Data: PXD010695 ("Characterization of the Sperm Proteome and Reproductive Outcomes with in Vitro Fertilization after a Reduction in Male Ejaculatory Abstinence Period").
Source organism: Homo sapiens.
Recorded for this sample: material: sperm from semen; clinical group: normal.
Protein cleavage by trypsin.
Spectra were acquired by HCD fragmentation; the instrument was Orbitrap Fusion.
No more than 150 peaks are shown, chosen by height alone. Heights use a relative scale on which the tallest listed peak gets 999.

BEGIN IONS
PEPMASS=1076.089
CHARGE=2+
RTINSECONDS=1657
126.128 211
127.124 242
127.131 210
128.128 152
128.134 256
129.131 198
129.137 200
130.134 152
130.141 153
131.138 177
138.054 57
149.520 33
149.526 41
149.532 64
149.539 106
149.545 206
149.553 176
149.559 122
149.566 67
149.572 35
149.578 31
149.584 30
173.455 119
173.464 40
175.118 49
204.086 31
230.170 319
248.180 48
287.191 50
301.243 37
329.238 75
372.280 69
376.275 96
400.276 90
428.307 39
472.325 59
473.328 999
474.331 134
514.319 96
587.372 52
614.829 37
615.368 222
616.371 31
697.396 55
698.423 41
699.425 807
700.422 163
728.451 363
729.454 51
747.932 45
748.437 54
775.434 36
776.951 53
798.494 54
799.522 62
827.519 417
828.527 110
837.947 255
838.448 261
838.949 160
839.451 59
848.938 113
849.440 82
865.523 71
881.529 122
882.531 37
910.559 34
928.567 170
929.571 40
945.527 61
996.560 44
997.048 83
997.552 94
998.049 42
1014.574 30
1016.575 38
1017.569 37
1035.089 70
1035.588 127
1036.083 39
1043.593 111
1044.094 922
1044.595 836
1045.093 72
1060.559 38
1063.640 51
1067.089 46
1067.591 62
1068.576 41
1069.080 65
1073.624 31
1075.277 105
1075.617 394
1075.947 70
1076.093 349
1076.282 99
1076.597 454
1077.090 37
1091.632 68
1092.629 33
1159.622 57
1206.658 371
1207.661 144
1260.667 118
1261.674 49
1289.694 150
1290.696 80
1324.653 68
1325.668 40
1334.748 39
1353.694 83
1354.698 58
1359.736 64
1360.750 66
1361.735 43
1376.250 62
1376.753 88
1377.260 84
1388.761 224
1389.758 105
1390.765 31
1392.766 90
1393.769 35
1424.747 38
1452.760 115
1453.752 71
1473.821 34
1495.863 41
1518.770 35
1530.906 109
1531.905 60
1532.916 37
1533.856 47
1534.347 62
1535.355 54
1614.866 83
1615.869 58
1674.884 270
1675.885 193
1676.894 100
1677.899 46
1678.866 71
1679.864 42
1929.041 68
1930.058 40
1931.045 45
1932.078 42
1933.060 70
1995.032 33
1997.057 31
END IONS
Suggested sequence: [TMT6plex]-GINTLVTYDM[Oxidation]VPEPK[TMT6plex] [99%]
Mods: a TMT 6/10/11-plex tag on the N-terminus, oxidation on M10 and a TMT 6/10/11-plex tag on K15
Calculated mass: 2150.1699 Da
Bonds covered: 13 of 14
Taxon: Homo sapiens
Neutral mass: 2150.163 Da
Explained peaks: y1 (376.275), y2 (473.328), y4 (699.425), y5 (798.494), y6 (945.527), y7 (1060.559), b1 (287.191), b2 (400.276), b3 (514.319), b4 (615.368), b5 (728.451), b6 (827.519), b7 (928.567), b8 (1091.632), b9 (1206.658), b10 (1353.694), b11 (1452.760), b13 (1678.866), y6-CH4SO (881.529), y7-CH4SO (996.560), y8-CH4SO (1159.622), y9-CH4SO (1260.667), y10-CH4SO (1359.736), b7-H2O (910.559), b8-H2O (1073.624), b10-CH4SO (1289.694), b11-CH4SO (1388.761), b13-CH4SO (1614.866), a2 (372.280), a4 (587.372), a6 (799.522), a8 (1063.640), prec-CH4SO²⁺ (1044.094), prec-H2O²⁺ (1067.089), prec²⁺ (1076.093), intact tag (230.170), tag reporter (126.128), tag reporter (127.124), tag reporter (127.131), tag reporter (128.128), tag reporter (128.134), tag reporter (129.131), tag reporter (129.137), tag reporter (130.134), tag reporter (130.141), tag reporter (131.138), y2 M+1 (474.331), b4 M+1 (616.371), y4 M+1 (700.422), b5 M+1 (729.454), b6 M+1 (828.527), y6-CH4SO M+1 (882.531), b7 M+1 (929.571), prec-CH4SO²⁺ M+1 (1044.595), prec-CH4SO²⁺ M+2 (1045.093), prec-H2O²⁺ M+1 (1067.591), prec²⁺ M+1 (1076.597), prec²⁺ M+2 (1077.090), b8 M+1 (1092.629), b9 M+1 (1207.661), y9-CH4SO M+1 (1261.674), b10-CH4SO M+1 (1290.696), b10 M+1 (1354.698), y10-CH4SO M+1 (1360.750), b11-CH4SO M+1 (1389.758), b11-CH4SO M+2 (1390.765), b11 M+1 (1453.752), b13-CH4SO M+1 (1615.869), b13 M+1 (1679.864)